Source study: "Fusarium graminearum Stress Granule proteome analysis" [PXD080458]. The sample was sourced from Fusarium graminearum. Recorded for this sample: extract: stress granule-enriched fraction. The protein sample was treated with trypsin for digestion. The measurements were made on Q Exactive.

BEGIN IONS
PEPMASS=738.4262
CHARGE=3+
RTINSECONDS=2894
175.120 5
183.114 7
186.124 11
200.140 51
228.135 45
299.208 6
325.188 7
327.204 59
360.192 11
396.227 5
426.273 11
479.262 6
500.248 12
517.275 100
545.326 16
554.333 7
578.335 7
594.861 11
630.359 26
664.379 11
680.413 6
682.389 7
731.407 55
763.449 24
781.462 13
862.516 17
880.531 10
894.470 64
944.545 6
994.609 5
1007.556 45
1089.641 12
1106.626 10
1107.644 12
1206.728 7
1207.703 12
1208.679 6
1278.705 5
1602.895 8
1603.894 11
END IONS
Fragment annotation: y5 = 517.275; y8 = 894.470; b3 = 327.204; y7 = 731.407; a2 = 200.140; y9 = 1007.556; b2 = 228.135; y6 = 630.359; b11-H2O^2+ = 545.326; y5-NH3 = 500.248; b11-H2O = 1089.641; int GK = 186.124; b12-H2O^2+ = 594.861; y15 isotope = 1603.894; b4 = 426.273; y10 = 1106.626; y15 = 1602.895; b12 = 1206.728; int PVQ = 325.188; b11^2+ = 554.333; a3 = 299.208; int PVQA = 396.227; y1 = 175.120; y12 = 1278.705
Rank 1: NLVVGKPVQATVLYTIPTSGR [0.99]
Modified residues: none; Molecular formula: C100H169N27O29; Matched intensity: 79%; Bond coverage: 12 of 20; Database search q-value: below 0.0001; Source protein: Probable endonuclease LCL3 (FUG_LOCUS55325, A0A2H3G8M2); Location: 60-80; Stretches of unproven order: N1-L2, G5-K6, P7-Q9, A10-T11, P17-G20